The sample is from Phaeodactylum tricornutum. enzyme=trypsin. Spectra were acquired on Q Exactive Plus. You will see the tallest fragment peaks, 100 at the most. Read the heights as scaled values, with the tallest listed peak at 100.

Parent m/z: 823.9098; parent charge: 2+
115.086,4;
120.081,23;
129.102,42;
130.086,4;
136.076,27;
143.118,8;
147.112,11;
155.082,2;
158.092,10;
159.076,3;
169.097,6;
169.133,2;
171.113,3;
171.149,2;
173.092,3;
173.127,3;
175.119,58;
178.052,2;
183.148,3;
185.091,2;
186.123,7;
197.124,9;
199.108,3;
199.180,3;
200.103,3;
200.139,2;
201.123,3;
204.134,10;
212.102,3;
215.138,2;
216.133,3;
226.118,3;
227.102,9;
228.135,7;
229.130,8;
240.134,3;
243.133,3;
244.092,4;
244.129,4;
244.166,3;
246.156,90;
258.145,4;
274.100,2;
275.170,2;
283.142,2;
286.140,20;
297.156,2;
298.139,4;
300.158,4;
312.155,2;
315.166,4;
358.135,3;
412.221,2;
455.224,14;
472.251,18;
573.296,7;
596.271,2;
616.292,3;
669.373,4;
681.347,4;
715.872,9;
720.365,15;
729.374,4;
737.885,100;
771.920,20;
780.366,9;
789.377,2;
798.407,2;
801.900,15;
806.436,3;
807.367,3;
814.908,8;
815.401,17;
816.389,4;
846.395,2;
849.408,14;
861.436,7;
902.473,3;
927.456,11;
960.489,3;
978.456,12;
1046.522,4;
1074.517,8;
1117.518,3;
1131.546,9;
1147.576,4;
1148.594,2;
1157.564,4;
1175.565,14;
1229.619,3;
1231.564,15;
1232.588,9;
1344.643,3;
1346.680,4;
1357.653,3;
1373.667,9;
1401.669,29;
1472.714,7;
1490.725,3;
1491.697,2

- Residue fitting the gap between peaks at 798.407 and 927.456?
  The gap equals 129.049 and corresponds to glutamate (E), which has a residue mass of 129.043.

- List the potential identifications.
  - GDIINREEFTPEAR | 99%

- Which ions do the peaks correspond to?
  175.119: y1+ | 246.156: y2+ | 472.251: y4+ | 573.296: y5+ | 720.365: y6+ | 849.408: y7+ | 978.456: y8+ | 681.347: y11++ | 737.885: y12++ | 286.140: b3+ | 669.373: b6+ | 798.407: b7+ | 927.456: b8+ | 1074.517: b9+ | 1175.565: b10+ | 1401.669: b12+ | 1472.714: b13+ | 158.092: y1-NH3+ | 229.130: y2-NH3+ | 455.224: y4-NH3+ | 1117.518: y9-NH3+ | 1231.564: y10-NH3+ | 616.292: y10-NH3++ | 1344.643: y11-NH3+ | 729.374: y12-NH3++ | 1157.564: b10-H2O+ | 258.145: a3+ | 1046.522: a9+ | 1147.576: a10+ | 1373.667: a12+ | 814.908: parent-H2O++ | 815.401: parent-NH3++ | 171.113: int. TP-CO | 199.108: int. TP | 200.139: int. IN-CO | 227.102: int. PE | 228.135: int. IN | 298.139: int. PEA | 120.081: F immonium

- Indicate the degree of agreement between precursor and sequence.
  The m/z calculates to 823.9103, so the error is -0.6 ppm.

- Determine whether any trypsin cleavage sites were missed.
  1 missed: after R6.

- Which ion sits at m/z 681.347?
  The ion at m/z 681.347 is y11++, corresponding to the last 11 residues (INREEFTPEAR), charge 2+.